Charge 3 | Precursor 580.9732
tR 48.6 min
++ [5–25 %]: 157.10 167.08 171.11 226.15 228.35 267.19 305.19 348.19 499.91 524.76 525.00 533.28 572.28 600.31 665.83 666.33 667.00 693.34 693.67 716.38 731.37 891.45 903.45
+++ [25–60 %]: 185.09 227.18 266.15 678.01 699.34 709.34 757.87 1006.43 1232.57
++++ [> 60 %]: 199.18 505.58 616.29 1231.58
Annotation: [(305.19, "y3+ +GTK"), (533.28, "y5+ +PM"), (731.37, "y7+ +PT"), (1006.43, "y9+ +DC[Carbamidomethyl]"), (1231.58, "y11+ +PK"), (616.29, "y11++"), (665.83, "y12++ +V"), (709.34, "y13++ +S"), (757.87, "y14++ +P"), (505.58, "y14+++"), (227.18, "b2+ +IL"), (199.18, "a2+"), (157.10, "internal-PS-CO"), (167.08, "internal-PS-H2O"), (185.09, "internal-PS"), (226.15, "internal-PK"), (666.33, "y12++ M+1")]
Proposed peptide: ILPSVPKDC[Carbamidomethyl]PTPMGTK
Conf.: 99%
Formula: C76H129N19O23S2
Share of listed intensity explained: 65%
Bonds covered: 8 of 15
Organism: Mus musculus
Precursor neutral mass: 1739.898 Da
Order not fixed by the main ion series: P6-K7, D8-C9, P10-T11, P12-M13, G14-K16

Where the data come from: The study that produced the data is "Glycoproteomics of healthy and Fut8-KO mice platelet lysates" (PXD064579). The biological material was derived from Mus musculus. Platelet lysate proteins reduced, alkylated, trypsin digested, desalted on R3-C18 SPE, glycopeptides enriched by ZIC-HILIC-C8 SPE; nanoLC C18 75 min gradient, Orbitrap Exploris 480 positive mode DDA top10 HCD. Recorded for this sample: material: platelet lysate; extract: HILIC glycopeptide enrichment of tryptic peptides. Digestion: trypsin. The peptide ions were fragmented by HCD; the mass spectrometer was Orbitrap Exploris 480.